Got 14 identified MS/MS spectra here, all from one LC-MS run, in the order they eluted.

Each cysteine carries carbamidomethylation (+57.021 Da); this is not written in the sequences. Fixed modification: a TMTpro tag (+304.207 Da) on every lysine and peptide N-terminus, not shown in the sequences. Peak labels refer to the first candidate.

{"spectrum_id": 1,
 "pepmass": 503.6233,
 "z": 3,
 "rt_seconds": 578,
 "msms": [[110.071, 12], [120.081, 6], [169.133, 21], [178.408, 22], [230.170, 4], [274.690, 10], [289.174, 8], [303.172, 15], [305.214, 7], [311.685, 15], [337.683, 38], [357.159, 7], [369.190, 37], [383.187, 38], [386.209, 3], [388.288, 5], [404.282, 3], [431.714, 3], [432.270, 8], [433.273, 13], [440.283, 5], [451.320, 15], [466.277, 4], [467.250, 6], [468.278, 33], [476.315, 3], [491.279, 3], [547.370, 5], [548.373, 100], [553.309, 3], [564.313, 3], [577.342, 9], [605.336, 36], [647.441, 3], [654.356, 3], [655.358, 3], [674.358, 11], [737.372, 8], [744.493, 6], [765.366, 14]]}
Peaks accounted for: 110.071 = H immonium | 274.690 = y2(2+) | 303.172 = b2(2+) | 305.214 = cleaved tag | 357.159 = int(CPV) | 383.187 = b3(2+) | 431.714 = b4(2+) | 440.283 = a1 | 451.320 = y1 | 468.278 = b1 | 548.373 = y2 | 577.342 = a2 | 605.336 = b2 | 647.441 = y3 | 737.372 = a3 | 744.493 = y4 | 765.366 = b3
Match: YHCPVPK
Match confidence: confident
Alternatives: none found
Mass error: +0.9 ppm; Precursor neutral mass: 1507.848 Da

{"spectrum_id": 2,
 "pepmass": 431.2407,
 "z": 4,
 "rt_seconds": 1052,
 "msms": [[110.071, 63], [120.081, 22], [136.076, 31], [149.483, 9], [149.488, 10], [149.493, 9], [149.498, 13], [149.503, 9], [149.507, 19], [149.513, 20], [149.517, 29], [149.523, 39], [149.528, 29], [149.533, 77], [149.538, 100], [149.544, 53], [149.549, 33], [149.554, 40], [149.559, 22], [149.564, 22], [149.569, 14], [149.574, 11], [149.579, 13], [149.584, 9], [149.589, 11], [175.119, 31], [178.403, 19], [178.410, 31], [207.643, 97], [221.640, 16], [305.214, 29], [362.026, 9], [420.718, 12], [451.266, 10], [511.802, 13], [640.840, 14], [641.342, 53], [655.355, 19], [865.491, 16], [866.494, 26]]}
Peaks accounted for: 110.071 = H immonium | 120.081 = F immonium | 136.076 = Y immonium | 175.119 = y1 | 221.640 = b1(2+) | 305.214 = cleaved tag | 420.718 = b5-NH3(2+) | 451.266 = y3 | 640.840 = y11(2+) | 655.355 = y5 | 865.491 = y7
Match: HGSDRPLGFYIR
Match confidence: fairly confident
Alternatives: none found
Mass error: +0.2 ppm; Precursor neutral mass: 1720.934 Da

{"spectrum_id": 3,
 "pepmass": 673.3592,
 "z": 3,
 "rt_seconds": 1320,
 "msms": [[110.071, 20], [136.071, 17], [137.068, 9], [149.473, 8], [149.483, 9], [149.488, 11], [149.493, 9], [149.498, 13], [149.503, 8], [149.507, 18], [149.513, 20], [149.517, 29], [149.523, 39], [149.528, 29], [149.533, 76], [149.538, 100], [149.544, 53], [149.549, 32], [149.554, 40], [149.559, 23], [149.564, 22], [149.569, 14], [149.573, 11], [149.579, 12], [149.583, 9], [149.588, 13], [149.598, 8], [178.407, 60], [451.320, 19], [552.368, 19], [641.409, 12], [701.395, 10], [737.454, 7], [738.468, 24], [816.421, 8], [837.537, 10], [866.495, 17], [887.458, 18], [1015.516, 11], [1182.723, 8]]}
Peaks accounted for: 110.071 = H immonium | 701.395 = y6 | 737.454 = b4 | 816.421 = y7 | 866.495 = b5 | 887.458 = y8 | 1015.516 = y9
Match: YLVGEHQADLEVANR
Match confidence: fairly confident
Alternatives: none found
Mass error: +0.2 ppm; Precursor neutral mass: 2017.056 Da

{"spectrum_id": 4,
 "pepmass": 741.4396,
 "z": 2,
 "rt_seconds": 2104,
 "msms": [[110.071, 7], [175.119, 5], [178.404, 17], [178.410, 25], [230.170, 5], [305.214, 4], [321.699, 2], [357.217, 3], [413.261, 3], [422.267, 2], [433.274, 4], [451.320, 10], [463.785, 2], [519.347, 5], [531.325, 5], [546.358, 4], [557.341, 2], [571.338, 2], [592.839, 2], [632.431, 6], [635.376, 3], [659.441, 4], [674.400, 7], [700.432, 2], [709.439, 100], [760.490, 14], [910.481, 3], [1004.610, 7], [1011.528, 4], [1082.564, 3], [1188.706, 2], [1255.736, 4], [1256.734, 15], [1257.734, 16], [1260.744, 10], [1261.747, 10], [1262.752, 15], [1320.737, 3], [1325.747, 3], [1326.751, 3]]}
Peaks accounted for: 175.119 = y1 | 305.214 = cleaved tag | 433.274 = b2 | 546.358 = b3 | 557.341 = y5-CH4SO | 659.441 = b4 | 709.439 = precursor-CH4SO(2+) | 760.490 = b5
Match: GAILTTM[+15.9949]LVSR
Match confidence: fairly confident
Alternatives: none found
Mass error: +2.6 ppm; Precursor neutral mass: 1480.865 Da

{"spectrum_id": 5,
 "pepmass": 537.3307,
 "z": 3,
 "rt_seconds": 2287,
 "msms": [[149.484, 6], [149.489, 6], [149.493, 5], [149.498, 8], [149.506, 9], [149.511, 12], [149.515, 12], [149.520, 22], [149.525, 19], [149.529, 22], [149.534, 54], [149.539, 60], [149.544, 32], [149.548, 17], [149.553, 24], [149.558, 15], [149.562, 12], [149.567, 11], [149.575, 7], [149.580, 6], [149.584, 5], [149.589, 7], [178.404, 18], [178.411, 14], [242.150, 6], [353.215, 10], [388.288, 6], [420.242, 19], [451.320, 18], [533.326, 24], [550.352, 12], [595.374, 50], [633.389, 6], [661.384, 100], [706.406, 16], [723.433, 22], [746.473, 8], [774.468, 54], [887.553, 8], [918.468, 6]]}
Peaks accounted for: 242.150 = int(LQ) | 353.215 = y4-H2O(2+) | 420.242 = b1 | 451.320 = y1 | 533.326 = b2 | 595.374 = y3 | 633.389 = a3 | 661.384 = b3 | 706.406 = y4-NH3 | 723.433 = y4 | 746.473 = a4 | 774.468 = b4 | 887.553 = b5
Match: DLQLLQGSK
Match confidence: confident
Alternatives: none found
Mass error: +0.4 ppm; Precursor neutral mass: 1608.970 Da

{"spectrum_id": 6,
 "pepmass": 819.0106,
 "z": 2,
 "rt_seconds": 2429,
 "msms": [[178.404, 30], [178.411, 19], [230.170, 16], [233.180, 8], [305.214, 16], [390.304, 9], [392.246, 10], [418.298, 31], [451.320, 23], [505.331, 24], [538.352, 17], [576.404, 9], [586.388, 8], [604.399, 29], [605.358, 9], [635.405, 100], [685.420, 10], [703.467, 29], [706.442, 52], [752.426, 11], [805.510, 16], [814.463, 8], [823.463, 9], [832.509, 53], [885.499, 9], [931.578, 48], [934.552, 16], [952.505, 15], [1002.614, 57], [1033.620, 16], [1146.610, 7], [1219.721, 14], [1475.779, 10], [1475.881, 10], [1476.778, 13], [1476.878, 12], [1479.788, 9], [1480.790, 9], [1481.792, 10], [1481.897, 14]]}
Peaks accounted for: 305.214 = cleaved tag | 390.304 = a1 | 418.298 = b1 | 451.320 = y1 | 505.331 = b2 | 538.352 = y2 | 576.404 = a3 | 586.388 = b3-H2O | 604.399 = b3 | 635.405 = y3 | 703.467 = b4 | 706.442 = y4 | 805.510 = y5 | 832.509 = b5 | 931.578 = b6 | 934.552 = y6 | 1002.614 = b7 | 1033.620 = y7 | 1219.721 = y9
Match: LSVVEVAPSK
Match confidence: confident
Alternatives: none found
Mass error: +0.6 ppm; Precursor neutral mass: 1636.007 Da

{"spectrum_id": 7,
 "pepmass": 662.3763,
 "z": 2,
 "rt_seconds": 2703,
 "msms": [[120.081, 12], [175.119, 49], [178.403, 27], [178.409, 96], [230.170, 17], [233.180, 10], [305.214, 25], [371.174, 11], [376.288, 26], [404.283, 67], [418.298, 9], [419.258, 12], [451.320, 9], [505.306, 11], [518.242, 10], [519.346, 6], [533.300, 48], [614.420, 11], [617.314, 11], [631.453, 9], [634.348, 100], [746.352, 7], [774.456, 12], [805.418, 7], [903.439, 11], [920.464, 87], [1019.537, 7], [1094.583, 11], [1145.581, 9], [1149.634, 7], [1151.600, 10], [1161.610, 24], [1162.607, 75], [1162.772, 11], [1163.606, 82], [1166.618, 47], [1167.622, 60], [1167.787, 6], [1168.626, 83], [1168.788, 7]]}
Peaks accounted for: 120.081 = F immonium | 175.119 = y1 | 305.214 = cleaved tag | 371.174 = int(PLC) | 376.288 = a1 | 404.283 = b1 | 518.242 = int(PLCF) | 614.420 = b3 | 617.314 = int(PLCFV) | 746.352 = int(PLCFVE) | 774.456 = b4 | 903.439 = y7-NH3 | 920.464 = y7 | 1149.634 = b7
Match: VPLCFVER
Match confidence: confident
Alternatives: none found
Mass error: +3.0 ppm; Precursor neutral mass: 1322.738 Da

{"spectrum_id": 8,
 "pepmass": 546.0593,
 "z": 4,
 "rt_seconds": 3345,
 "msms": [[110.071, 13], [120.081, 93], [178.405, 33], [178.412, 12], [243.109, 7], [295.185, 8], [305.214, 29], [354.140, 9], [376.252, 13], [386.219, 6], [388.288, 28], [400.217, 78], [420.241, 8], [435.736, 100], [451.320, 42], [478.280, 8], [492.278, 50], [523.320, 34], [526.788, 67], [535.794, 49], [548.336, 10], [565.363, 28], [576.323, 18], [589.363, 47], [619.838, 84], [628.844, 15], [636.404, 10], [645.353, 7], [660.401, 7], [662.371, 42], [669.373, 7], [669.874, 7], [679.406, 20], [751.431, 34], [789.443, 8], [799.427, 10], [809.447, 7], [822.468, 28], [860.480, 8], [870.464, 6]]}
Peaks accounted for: 110.071 = H immonium | 120.081 = F immonium | 305.214 = cleaved tag | 400.217 = b4(2+) | 420.241 = b1 | 435.736 = b5(2+) | 451.320 = y1 | 492.278 = b6(2+) | 526.788 = b7-H2O(2+) | 535.794 = b7(2+) | 548.336 = y2-NH3 | 565.363 = y2 | 576.323 = b8-H2O(2+) | 619.838 = b9-H2O(2+) | 628.844 = b9(2+) | 662.371 = b3 | 669.373 = b10-H2O(2+) | 669.874 = b10-H2O(2+) iso1 | 679.406 = y3 | 751.431 = y11-H2O(2+) | 799.427 = b4 | 809.447 = y4-NH3 | 870.464 = b5
Match: DIEHALSVSVFNNK
Match confidence: confident
Alternatives: none found
Mass error: -0.3 ppm; Precursor neutral mass: 2180.208 Da

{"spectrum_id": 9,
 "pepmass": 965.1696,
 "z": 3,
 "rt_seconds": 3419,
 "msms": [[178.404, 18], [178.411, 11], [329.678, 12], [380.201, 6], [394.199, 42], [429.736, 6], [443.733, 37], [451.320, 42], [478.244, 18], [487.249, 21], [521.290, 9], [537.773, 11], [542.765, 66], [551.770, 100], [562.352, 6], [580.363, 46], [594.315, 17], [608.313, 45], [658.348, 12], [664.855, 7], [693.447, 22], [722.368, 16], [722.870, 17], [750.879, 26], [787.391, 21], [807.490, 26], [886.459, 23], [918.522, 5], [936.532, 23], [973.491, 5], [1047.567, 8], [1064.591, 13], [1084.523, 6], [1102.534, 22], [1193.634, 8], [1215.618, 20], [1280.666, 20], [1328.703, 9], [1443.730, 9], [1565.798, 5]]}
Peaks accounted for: 329.678 = b3(2+) | 394.199 = b4(2+) | 443.733 = b5(2+) | 451.320 = y1 | 478.244 = b6-H2O(2+) | 487.249 = b6(2+) | 521.290 = b2 | 542.765 = b7-H2O(2+) | 551.770 = b7(2+) | 562.352 = y2-H2O | 580.363 = y2 | 608.313 = b8(2+) | 658.348 = b3 | 664.855 = b9(2+) | 693.447 = y3 | 722.368 = b10(2+) | 722.870 = b10(2+) iso1 | 750.879 = b11(2+) | 787.391 = b4 | 807.490 = y4 | 886.459 = b5 | 918.522 = y5-H2O | 936.532 = y5 | 973.491 = b6 | 1047.567 = y6-NH3 | 1064.591 = y6 | 1084.523 = b7-H2O | 1102.534 = b7 | 1193.634 = y7 | 1215.618 = b8 | 1280.666 = y8 | 1328.703 = b9 | 1443.730 = b10 | 1565.798 = y11
Match: SEHEVSEIIDGLSEQENLEK
Match confidence: confident
Alternatives: none found
Mass error: +0.7 ppm; Precursor neutral mass: 2892.487 Da

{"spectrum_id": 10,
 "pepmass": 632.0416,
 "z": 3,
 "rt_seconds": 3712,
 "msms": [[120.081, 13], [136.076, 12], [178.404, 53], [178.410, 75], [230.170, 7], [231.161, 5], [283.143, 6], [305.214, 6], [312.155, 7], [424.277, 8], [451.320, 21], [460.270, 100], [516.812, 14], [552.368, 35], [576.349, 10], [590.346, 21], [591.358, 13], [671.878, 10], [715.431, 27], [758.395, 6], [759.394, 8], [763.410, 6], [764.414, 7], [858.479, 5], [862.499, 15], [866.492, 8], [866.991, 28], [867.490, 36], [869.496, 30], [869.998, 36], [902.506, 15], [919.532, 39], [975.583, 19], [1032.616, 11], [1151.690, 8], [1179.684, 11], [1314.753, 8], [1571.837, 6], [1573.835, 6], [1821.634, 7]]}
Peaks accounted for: 120.081 = F immonium | 136.076 = Y immonium | 231.161 = b1(2+) | 305.214 = cleaved tag | 312.155 = int(PVD) | 451.320 = y1 | 460.270 = b5(2+) | 516.812 = b6(2+) | 552.368 = y2 | 590.346 = b7(2+) | 591.358 = b2-NH3 | 671.878 = b8(2+) | 715.431 = y3 | 862.499 = y4 | 902.506 = b5-NH3 | 919.532 = b5 | 975.583 = y5 | 1032.616 = b6 | 1151.690 = a7 | 1179.684 = b7
Match: RFPVDIFYTK
Match confidence: confident
Alternatives: none found
Mass error: +1.1 ppm; Precursor neutral mass: 1893.103 Da

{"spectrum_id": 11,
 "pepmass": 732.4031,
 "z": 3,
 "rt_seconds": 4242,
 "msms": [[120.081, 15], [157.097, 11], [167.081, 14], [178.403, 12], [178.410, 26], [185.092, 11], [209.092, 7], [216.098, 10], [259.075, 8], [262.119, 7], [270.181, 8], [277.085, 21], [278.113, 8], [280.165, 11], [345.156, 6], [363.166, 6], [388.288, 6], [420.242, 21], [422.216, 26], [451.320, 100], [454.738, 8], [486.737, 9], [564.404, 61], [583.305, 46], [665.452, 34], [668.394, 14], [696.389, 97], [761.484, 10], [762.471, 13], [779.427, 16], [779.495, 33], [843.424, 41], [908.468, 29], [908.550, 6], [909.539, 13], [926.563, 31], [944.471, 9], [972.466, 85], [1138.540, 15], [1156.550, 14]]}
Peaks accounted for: 120.081 = F immonium | 157.097 = int(PS-CO) | 167.081 = int(PS-H2O) | 185.092 = int(PS) | 216.098 = int(NT) | 259.075 = int(M[+15.9949]E-H2O) | 262.119 = int(FN) | 277.085 = int(M[+15.9949]E) | 345.156 = int(FNT-H2O) | 363.166 = int(FNT) | 420.242 = b1 | 451.320 = y1 | 564.404 = y2 | 583.305 = b2 | 665.452 = y3 | 668.394 = a3 | 696.389 = b3 | 761.484 = y4-H2O | 762.471 = y4-NH3 | 779.427 = b4-CH4SO | 779.495 = y4 | 843.424 = b4 | 908.468 = b5-CH4SO | 908.550 = y5-H2O | 909.539 = y5-NH3 | 926.563 = y5 | 944.471 = a5 | 972.466 = b5 | 1138.540 = b7-H2O | 1156.550 = b7
Match: DYIM[+15.9949]EPSIFNTLK
Match confidence: confident
Alternatives: none found
Mass error: +1.5 ppm; Precursor neutral mass: 2194.187 Da

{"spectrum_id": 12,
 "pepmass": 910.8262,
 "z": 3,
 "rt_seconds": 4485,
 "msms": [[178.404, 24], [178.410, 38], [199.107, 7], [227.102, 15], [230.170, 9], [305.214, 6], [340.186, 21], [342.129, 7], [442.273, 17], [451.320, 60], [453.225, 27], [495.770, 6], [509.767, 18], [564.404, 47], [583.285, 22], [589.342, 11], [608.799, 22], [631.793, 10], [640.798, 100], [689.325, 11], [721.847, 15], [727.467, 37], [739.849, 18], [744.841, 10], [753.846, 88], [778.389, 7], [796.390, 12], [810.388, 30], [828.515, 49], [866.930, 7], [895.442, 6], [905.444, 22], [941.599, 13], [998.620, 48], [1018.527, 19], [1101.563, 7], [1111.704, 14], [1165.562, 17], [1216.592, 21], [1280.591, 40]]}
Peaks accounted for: 199.107 = int(PE-CO) | 227.102 = int(PE) | 305.214 = cleaved tag | 340.186 = int(PEL) | 342.129 = int(DPE) | 442.273 = b1 | 451.320 = y1 | 453.225 = b6(2+) | 509.767 = b7(2+) | 564.404 = y2 | 583.285 = b8(2+) | 589.342 = b2 | 631.793 = b9-H2O(2+) | 640.798 = b9(2+) | 689.325 = b10(2+) | 727.467 = y3 | 744.841 = b11-H2O(2+) | 753.846 = b11(2+) | 810.388 = b12(2+) | 828.515 = y4 | 866.930 = b13(2+) | 895.442 = b14(2+) | 905.444 = b6 | 941.599 = y5 | 998.620 = y6 | 1018.527 = b7 | 1101.563 = b8-CH4SO | 1111.704 = y7 | 1165.562 = b8 | 1216.592 = b9-CH4SO | 1280.591 = b9
Match: HFGSGDLM[+15.9949]DPELLGLTYIK
Match confidence: confident
Alternatives: none found
Mass error: -1.0 ppm; Precursor neutral mass: 2729.457 Da

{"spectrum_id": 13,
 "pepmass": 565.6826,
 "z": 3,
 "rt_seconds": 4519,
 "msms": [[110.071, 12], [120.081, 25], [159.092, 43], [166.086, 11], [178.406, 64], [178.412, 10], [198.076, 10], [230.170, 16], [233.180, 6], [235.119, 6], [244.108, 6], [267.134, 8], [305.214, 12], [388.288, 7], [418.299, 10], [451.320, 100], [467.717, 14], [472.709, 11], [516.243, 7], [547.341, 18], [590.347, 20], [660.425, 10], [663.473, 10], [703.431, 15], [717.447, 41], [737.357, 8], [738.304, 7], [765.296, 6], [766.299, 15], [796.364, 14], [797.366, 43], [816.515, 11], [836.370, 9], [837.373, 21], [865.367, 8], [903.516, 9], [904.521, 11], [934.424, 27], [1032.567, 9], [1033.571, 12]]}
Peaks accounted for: 159.092 = W immonium | 305.214 = cleaved tag | 418.299 = b1 | 451.320 = y1 | 547.341 = b2 | 660.425 = b3 | 663.473 = y3 | 717.447 = b4 | 1032.567 = b6
Match: IELGWEVIK
Match confidence: confident
Alternatives: none found
Mass error: -0.2 ppm; Precursor neutral mass: 1694.026 Da

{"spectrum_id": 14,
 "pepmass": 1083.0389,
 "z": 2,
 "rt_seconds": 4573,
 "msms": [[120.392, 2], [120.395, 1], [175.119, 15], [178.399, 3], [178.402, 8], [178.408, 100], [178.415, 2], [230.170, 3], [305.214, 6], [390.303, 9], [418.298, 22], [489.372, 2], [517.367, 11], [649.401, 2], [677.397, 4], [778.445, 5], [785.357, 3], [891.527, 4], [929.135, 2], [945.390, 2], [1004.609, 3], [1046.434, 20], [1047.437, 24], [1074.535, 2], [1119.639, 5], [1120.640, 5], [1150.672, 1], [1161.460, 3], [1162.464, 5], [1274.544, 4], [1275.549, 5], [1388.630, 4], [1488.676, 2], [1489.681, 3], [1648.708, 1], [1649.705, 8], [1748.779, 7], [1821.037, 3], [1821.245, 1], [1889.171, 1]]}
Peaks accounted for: 175.119 = y1 | 305.214 = cleaved tag | 390.303 = a1 | 418.298 = b1 | 489.372 = a2 | 517.367 = b2 | 649.401 = a3 | 677.397 = b3 | 778.445 = b4 | 785.357 = y6 | 891.527 = b5 | 945.390 = y7 | 1004.609 = b6 | 1046.434 = y8 | 1047.437 = y8 iso1 | 1119.639 = b7 | 1120.640 = b7 iso1 | 1161.460 = y9 | 1274.544 = y10 | 1275.549 = y10 iso1 | 1488.676 = y12 | 1489.681 = y12 iso1 | 1648.708 = y13
Match: LVCTILDTCGQYFDR
Match confidence: confident
Alternatives: none found
Mass error: +0.7 ppm; Precursor neutral mass: 2164.063 Da

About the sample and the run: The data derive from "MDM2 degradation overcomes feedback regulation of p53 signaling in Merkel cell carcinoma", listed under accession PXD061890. Species sampled: Homo sapiens. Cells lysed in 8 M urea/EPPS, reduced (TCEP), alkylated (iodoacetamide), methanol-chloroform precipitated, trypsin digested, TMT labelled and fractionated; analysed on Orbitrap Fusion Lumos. Proteolytic enzyme: trypsin. Acquisition details: instrument Orbitrap Fusion Lumos, fragmentation HCD.